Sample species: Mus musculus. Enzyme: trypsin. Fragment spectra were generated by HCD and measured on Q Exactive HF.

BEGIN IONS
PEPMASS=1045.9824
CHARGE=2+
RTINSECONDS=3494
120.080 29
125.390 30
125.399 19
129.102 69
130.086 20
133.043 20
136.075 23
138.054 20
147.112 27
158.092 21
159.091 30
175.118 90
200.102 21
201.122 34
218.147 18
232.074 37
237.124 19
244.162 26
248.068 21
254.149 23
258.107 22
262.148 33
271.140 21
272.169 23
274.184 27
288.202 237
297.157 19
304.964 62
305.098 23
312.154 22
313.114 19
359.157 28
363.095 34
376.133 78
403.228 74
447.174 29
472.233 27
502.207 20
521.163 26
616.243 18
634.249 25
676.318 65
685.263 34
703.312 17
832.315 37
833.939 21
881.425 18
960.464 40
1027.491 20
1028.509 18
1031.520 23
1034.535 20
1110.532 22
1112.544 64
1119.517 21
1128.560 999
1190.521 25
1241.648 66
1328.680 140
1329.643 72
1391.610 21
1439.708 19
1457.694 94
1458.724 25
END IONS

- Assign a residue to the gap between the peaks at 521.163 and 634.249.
  The observed gap, 113.086, agrees with the residue mass of leucine or isoleucine (L/I), 113.084.

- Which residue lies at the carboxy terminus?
  Arginine, i.e. R.

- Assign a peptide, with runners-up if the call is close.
    AC[Carbamidomethyl]SDSLESIPAGQVASDDLR (confidence 99%)

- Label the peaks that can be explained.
  1128.560	y11
288.202	y2
1328.680	y13
1457.694	y14
175.118	y1
403.228	y3
1241.648	y12
676.318	y6
960.464	y9
232.074	b2
832.315	b8-H2O
363.095	int C[Carbamidomethyl]SD
201.122	int SL
521.163	b5
634.249	b6
1031.520	y10
1110.532	y11-H2O
158.092	y1-NH3
248.068	int C[Carbamidomethyl]S
133.043	C(cam) immonium
1439.708	y14-H2O
616.243	b6-H2O

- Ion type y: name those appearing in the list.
  y1, y2, y3, y6, y9, y10, y11, y12, y13 and y14.

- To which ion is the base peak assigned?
  The peak at m/z 1128.560 is assigned to y11, which represents the last 11 residues (PAGQVASDDLR), charge 1+.

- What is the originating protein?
  Nischarin (Nisch, Q80TM9), residues 541 to 560.